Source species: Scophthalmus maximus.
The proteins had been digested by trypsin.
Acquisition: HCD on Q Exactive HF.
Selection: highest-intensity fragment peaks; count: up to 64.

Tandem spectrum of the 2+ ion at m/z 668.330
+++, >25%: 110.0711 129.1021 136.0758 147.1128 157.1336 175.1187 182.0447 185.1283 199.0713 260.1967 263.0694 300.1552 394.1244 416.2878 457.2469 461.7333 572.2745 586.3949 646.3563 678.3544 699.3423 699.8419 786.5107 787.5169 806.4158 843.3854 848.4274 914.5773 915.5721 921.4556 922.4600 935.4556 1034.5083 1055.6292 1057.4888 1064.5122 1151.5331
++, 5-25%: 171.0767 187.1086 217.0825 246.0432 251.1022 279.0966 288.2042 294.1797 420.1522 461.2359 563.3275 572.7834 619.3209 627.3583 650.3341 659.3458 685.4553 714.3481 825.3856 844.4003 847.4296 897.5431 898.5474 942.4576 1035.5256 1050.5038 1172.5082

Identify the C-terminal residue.
Arginine (R)

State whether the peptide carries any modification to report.
No reportable modification.

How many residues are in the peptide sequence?
Length: 11 residues.

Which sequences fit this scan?
ALSEEQDQFLR [0.99]

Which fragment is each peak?
y1 175.1187; y2 288.2042; y4 563.3275; y5 678.3544; y6 806.4158; y7 935.4556; y8 1064.5122; y9 1151.5331; b2 185.1283; a2 157.1336

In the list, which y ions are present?
y1, y2, y4, y5, y6, y7, y8 and y9.

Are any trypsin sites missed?
Zero missed sites.